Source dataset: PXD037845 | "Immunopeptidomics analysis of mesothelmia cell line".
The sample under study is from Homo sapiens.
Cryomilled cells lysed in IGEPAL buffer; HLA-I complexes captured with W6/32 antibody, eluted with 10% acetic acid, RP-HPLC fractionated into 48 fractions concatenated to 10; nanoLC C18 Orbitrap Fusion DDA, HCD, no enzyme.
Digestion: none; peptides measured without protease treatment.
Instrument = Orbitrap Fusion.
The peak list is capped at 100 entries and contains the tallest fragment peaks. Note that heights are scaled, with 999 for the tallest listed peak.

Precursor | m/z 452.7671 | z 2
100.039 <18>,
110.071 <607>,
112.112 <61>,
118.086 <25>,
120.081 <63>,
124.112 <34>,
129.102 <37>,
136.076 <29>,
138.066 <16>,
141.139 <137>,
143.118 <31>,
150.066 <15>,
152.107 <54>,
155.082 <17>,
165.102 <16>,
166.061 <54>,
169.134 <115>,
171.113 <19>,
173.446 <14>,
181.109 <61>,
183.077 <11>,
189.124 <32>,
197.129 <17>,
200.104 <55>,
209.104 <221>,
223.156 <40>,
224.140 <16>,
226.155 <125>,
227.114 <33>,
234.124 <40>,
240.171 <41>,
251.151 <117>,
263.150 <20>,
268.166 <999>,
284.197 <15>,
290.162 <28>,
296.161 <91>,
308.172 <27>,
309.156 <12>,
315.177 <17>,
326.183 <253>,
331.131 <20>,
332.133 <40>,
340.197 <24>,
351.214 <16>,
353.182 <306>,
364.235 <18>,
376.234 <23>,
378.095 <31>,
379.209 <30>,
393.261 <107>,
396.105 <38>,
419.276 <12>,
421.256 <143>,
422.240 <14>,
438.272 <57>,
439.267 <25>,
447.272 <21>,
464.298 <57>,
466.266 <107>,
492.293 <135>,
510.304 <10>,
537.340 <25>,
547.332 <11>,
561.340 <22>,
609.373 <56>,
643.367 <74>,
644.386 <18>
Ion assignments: 189.124 y(2), 326.183 y(3), 439.267 y(4), 183.077 b(2), 353.182 b(4), 466.266 b(5), 171.113 y(2)-H2O, 308.172 y(3)-H2O, 421.256 y(4)-H2O, 561.340 b(6)-H2O, 155.082 a(2), 438.272 a(5), 284.197 internal GLL, 364.235 internal LLH, 110.071 Imm-H
Peptide matches:
1. [-17.0265]-QAGLLLHVA | 90%
2. [-17.0265]-QALGLLHVA | 5%
The peaks leave doubt about the order of one residue pair.
Mass error: +2.0 ppm; Matched intensity: 33%; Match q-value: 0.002; Measured neutral mass: 903.520 Da